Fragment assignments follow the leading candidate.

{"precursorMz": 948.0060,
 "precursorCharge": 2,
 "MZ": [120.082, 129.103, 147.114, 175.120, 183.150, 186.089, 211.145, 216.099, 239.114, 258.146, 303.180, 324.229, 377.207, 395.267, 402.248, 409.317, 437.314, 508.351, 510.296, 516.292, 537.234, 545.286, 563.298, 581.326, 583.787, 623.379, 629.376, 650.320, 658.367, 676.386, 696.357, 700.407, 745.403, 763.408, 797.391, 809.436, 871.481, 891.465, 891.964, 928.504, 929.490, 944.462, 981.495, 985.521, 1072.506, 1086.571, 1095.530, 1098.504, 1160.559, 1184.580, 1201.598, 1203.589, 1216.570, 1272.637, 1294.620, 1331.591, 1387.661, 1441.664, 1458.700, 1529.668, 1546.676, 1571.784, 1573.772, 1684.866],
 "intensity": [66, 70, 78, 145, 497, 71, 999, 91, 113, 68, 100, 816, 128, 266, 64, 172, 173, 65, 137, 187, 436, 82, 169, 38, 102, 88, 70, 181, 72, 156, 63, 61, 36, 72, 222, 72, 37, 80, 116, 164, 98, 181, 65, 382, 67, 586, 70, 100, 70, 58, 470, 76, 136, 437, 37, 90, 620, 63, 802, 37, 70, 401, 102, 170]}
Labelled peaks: 211.145 (b2), 324.229 (b3), 1458.700 (y15), 1387.661 (y14), 1086.571 (y11), 183.150 (a2), 1201.598 (y12), 1272.637 (y13), 1571.784 (y16), 985.521 (y10), 395.267 (internal PIIA), 516.292 (y4), 437.314 (b4), 409.317 (a4), 1684.866 (y17), 928.504 (y9), 175.120 (y1), 510.296 (internal PIIAD), 891.964 (y18^2+ isotope), 303.180 (y2), 216.099 (internal TGG), 623.379 (b6), 891.465 (y18^2+), 186.089 (internal NA), 629.376 (y5), 508.351 (b5), 402.248 (y3), 1441.664 (y15-NH3), 700.407 (y6), 1184.580 (y12-NH3), 871.481 (y8)
Putative peptide: IPIIADADTGGGNALNVQR 0.99
Mods: none; Calculated mass: 1893.9908 Da; Share of listed intensity explained: 71%; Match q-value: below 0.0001; Residues whose order the peaks leave open: G12-N13

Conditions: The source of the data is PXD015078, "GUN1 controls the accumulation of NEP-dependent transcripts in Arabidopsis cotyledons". The sample under study is from Arabidopsis thaliana. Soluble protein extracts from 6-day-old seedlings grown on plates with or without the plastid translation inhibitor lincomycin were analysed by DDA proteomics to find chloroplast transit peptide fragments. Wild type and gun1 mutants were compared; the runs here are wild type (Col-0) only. Recorded for this sample: strain: Col-0; genotype: wild type; material: seedlings (cotyledons); treatment: none (no lincomycin); time: 6 days after sowing; extract: soluble protein fraction. The enzyme used for digestion was trypsin. Instrument of acquisition: Q Exactive.